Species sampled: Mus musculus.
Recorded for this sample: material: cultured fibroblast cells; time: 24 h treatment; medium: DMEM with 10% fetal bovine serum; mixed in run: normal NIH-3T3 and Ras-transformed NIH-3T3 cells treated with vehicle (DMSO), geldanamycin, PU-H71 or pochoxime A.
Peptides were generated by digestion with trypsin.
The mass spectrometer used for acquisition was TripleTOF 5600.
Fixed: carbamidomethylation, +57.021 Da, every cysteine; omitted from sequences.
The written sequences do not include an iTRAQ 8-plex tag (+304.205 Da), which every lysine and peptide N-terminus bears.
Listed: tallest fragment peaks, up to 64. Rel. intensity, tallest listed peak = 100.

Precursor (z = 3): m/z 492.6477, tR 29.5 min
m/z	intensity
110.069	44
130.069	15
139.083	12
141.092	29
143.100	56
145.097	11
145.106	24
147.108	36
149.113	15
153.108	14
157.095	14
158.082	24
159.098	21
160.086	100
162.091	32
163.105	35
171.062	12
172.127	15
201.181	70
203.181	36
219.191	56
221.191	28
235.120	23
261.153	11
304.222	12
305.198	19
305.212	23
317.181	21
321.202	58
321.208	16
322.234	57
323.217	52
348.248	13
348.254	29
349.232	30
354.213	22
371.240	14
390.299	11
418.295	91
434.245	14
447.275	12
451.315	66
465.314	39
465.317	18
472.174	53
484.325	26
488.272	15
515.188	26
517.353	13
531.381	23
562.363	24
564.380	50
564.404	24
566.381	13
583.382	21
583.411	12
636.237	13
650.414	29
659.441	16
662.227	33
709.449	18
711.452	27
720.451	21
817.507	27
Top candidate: ILQPHVIPVR (confidence 99%)
Modified residues: only the fixed ones
Chemical formula: C62[13C]7H118N19[15N]O15
Monoisotopic mass: 1474.9291 Da
Precursor error: -5.3 ppm
Cleavages seen: 7 of 9
Protein: Intermembrane lipid transfer protein VPS13A (Vps13a, Q5H8C4)
Species: Mus musculus
Precursor neutral mass: 1474.921 Da
Annotation:
110.069	44	imm. H
130.069	15	?
139.083	12	?
141.092	29	?
143.100	56	?
145.097	11	?
145.106	24	?
147.108	36	?
149.113	15	?
153.108	14	?
157.095	14	?
158.082	24	?
159.098	21	?
160.086	100	?
162.091	32	?
163.105	35	?
171.062	12	?
172.127	15	?
201.181	70	?
203.181	36	?
219.191	56	?
221.191	28	?
235.120	23	?
261.153	11	?
304.222	12	?
305.198	19	?
305.212	23	whole tag
317.181	21	?
321.202	58	?
321.208	16	?
322.234	57	?
323.217	52	?
348.248	13	?
348.254	29	?
349.232	30	?
354.213	22	y3-NH3
371.240	14	y3
390.299	11	a1
418.295	91	b1
434.245	14	?
447.275	12	b5²⁺
451.315	66	?
465.314	39	?
465.317	18	?
472.174	53	?
484.325	26	y4
488.272	15	?
515.188	26	?
517.353	13	?
531.381	23	b2
562.363	24	?
564.380	50	?
564.404	24	?
566.381	13	?
583.382	21	y5
583.411	12	?
636.237	13	?
650.414	29	?
659.441	16	b3
662.227	33	?
709.449	18	?
711.452	27	?
720.451	21	y6
817.507	27	y7